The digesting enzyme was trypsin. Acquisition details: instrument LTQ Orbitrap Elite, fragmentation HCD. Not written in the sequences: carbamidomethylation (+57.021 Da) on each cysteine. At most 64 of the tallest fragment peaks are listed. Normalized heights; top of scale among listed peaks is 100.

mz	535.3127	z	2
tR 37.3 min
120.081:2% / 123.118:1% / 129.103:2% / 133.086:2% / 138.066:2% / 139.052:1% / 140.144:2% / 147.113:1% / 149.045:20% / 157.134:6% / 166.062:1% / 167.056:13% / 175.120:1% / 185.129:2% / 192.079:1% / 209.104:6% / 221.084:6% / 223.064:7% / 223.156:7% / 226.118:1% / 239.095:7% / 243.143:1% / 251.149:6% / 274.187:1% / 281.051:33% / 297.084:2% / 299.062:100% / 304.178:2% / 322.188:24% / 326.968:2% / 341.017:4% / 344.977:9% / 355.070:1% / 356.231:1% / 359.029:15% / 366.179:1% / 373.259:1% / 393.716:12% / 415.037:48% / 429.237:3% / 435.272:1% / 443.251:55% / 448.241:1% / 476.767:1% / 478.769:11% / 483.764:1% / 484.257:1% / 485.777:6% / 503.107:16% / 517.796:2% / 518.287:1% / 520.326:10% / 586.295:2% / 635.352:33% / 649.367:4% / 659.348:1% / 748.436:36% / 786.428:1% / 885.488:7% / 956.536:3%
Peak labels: imm F = 120.08, a2 = 157.13, b2 = 185.13, y2 = 274.19, b3-H2O = 304.18, b3 = 322.19, y3-NH3 = 356.23, HID internal = 366.18, y3 = 373.26, b4 = 435.27, y7²⁺ = 443.25, b8²⁺ = 476.77, y8²⁺ = 478.77, y4 = 520.33, y5 = 635.35, y6 = 748.44, y7 = 885.49, y8 = 956.54
Top candidate: LAHIDFVRV
Certainty: confident
PTMs: none
Chemical formula: C50H80N14O12
Mass error: +2.6 ppm
Bond coverage: 8 of 8
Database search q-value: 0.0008
Order not fixed by the main ion series: none